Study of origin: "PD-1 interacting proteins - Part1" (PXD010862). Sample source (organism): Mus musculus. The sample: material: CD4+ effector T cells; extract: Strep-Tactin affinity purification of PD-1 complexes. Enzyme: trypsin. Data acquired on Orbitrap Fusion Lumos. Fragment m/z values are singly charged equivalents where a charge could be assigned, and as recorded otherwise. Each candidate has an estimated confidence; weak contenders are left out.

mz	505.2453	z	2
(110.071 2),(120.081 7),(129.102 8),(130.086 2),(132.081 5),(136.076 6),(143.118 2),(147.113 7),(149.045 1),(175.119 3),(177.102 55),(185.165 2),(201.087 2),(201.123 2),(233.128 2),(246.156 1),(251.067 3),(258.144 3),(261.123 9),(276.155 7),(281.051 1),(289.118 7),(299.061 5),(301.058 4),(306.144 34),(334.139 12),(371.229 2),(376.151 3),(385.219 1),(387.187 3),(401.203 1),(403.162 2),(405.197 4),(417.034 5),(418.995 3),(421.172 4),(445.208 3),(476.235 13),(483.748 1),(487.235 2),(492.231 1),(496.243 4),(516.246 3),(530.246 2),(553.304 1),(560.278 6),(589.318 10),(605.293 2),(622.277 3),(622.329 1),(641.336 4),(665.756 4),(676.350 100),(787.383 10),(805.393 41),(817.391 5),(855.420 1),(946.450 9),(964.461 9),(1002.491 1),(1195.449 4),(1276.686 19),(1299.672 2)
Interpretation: (cam)-FESLAEEK
Estimated confidence: highly likely
Not ruled out: none
Mods: carbamidomethylation on the N-terminus
Formula: C44H68N10O17
Error: -0.3 ppm
Intensity explained: 70%
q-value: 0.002
Organism: Mus musculus
Labelled peaks:
| m/z | ion |
|---|---|
| 676.350 | y6 |
| 177.102 | a1 |
| 805.393 | y7 |
| 306.144 | a2 |
| 476.235 | y4 |
| 334.139 | b2 |
| 589.318 | y5 |
| 787.383 | y7-H2O |
| 129.102 | y1-H2O |
| 276.155 | y2 |
| 147.113 | y1 |
| 120.081 | immonium F |
| 405.197 | y3 |
| 496.243 | precursor-H2O^2 |
| 421.172 | b3 |
| 258.144 | y2-H2O |
| 387.187 | y3-H2O |
| 516.246 | b4-H2O |
| 130.086 | y1-NH3 |
| 403.162 | b3-H2O |
| 605.293 | b5 |
| 201.087 | int. AE |
| 201.123 | int. SL |
| 401.203 | int. ESLA |